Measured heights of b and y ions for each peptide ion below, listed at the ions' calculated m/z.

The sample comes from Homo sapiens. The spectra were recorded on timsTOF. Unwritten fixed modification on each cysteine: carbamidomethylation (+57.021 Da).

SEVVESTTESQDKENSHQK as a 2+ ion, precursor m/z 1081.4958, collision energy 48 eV
316.150 653 b3
412.230 743 y3
415.219 474 b4
499.262 640 y4
544.261 897 b5
613.305 589 y5
732.341 999 b7
742.348 602 y6
833.389 474 b8
870.443 512 y7
962.431 512 b9
985.470 461 y8
1113.528 640 y9
1200.560 141 y10
1329.603 435 y11
1430.651 474 y12

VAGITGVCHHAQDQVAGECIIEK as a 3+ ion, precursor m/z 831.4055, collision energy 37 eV
341.218 625 b4
442.266 598 b5
787.381 784 b15++
822.899 681 b16++
919.455 523 y8
947.930 999 y16++
1076.499 560 y19++
1197.070 980 y22++

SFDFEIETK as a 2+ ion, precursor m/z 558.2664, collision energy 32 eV
235.108 168 b2
248.160 307 y2
350.135 162 b3
377.203 271 y3
490.287 94 y4
497.203 245 b4
619.330 221 y5
626.246 156 b5
766.398 999 y6
881.425 701 y7
1028.494 236 y8

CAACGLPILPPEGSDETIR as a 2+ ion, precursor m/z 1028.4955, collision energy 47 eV
518.293 171 y4
520.164 816 b5
633.248 999 b6
730.301 305 b7
777.374 719 y7
843.385 134 b8
906.416 366 y8
956.469 597 b9
1100.522 804 y10
1326.690 670 y12

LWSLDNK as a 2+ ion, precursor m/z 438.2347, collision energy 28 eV
261.156 963 y2
376.183 819 y3
387.203 842 b3
489.267 915 y4
576.299 855 y5
762.378 999 y6

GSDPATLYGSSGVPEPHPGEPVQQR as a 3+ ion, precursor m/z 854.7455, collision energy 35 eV
357.140 915 b4
642.309 872 b7
763.889 886 y14++
807.405 886 y15++
879.432 999 y17++
910.474 281 y8
960.964 310 y18++
1068.029 900 y20++
1209.588 703 y23++

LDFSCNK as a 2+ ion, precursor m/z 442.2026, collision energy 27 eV
261.156 987 y2
421.186 686 y3
508.218 867 y4
655.287 313 y5
770.314 999 y6

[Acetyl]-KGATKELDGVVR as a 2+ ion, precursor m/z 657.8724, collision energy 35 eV
299.171 596 b3
400.219 999 b4
528.314 605 b5
657.357 631 b6
658.388 639 y6
770.441 929 b7
915.526 683 y8
942.489 245 b9
1016.573 920 y9
1087.611 771 y10

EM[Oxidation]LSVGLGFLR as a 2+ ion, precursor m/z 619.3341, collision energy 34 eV
277.085 437 b2
492.293 569 y4
605.377 354 y5
662.398 375 y6
746.375 756 b7
761.467 423 y7
848.499 201 y8
961.583 999 y9

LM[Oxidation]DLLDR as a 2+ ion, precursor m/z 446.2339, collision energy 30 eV
376.154 774 b3
403.230 576 y3
489.238 567 b4
516.314 387 y4
631.341 999 y5

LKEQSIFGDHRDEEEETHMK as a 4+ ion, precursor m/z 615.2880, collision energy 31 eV
278.153 487 y2
371.229 290 b3
415.212 352 y3
452.250 513 b8++
499.287 217 b4
516.260 590 y4
578.293 430 b10++
586.320 445 b5
645.302 523 y5
652.283 114 y10++
699.404 554 b6
720.812 269 y11++
774.345 316 y6
778.326 404 y12++
806.836 243 y13++
842.900 424 b14++
880.371 999 y14++
903.388 378 y7
907.421 336 b15++
936.913 342 y15++
980.429 450 y16++
1018.520 321 b9
1022.466 419 b17++
1032.430 300 y8
1108.979 342 y18++

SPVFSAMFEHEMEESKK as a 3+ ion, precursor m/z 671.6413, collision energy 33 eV
284.160 672 b3
431.229 964 b4
491.282 637 y4
509.237 734 y8++
518.261 725 b5
573.758 663 y9++
712.813 999 y11++
720.339 707 b7
748.331 504 y12++
791.847 628 y13++
865.382 981 y14++
880.408 274 y7
914.916 292 y15++
1017.467 681 y8

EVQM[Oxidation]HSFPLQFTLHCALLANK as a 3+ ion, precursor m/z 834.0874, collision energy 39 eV
261.156 224 y2
332.193 693 y3
463.747 510 y8++
486.716 679 b8++
504.212 279 b4
520.289 476 y9++
543.258 788 b9++
558.361 272 y5
607.287 999 b10++
629.398 353 y6
641.271 394 b5
708.377 442 y12++
728.303 482 b6
731.345 197 b12++
789.429 360 y7
875.372 122 b7
926.488 320 y8
930.495 693 y16++
1072.543 482 y18++
1085.035 496 b18++
1085.508 510 b9

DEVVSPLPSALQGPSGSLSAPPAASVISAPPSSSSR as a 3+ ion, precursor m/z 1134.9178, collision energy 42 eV
443.214 735 b4
530.246 901 b5
717.353 803 y7
740.383 245 b7
755.897 999 y16++
988.506 353 y10
995.504 725 b10